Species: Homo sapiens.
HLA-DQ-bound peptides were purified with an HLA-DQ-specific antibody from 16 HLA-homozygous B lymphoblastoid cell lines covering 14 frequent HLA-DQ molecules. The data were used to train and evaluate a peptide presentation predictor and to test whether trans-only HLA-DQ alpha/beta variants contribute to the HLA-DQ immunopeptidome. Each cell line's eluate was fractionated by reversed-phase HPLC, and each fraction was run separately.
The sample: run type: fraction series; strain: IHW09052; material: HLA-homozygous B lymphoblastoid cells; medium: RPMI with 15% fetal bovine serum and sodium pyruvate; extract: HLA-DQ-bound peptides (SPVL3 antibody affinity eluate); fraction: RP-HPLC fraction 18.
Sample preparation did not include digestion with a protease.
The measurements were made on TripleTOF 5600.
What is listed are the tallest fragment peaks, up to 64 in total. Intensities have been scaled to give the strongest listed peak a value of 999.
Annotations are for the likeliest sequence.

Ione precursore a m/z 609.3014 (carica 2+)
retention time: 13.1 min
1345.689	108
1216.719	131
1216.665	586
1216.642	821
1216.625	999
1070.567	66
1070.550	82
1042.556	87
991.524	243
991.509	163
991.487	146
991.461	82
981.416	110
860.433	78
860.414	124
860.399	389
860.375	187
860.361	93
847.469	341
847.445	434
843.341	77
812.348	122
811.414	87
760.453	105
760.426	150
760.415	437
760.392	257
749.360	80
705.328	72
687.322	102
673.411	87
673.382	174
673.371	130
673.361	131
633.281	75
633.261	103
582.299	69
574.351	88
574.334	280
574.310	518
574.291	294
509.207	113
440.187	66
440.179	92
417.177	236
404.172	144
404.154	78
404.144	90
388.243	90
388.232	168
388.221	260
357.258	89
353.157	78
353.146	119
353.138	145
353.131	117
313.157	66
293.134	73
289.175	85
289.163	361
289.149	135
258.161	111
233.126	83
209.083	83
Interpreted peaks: 289.163 -> y3 +GGR; 388.232 -> y4 +V; 574.310 -> y5 +W; 673.382 -> y6 +V; 760.415 -> y7 +S; 847.445 -> y8 +S; 991.487 -> y10 +GS; 1070.550 -> y11-H2O; 353.146 -> b4-H2O; 440.179 -> b5-H2O
Call: EPGSSSVWVGGR, probability 0.99
Elemental formula: C52H80N16O18 | Mass error: +3.8 ppm | Measured neutral mass: 1216.588 Da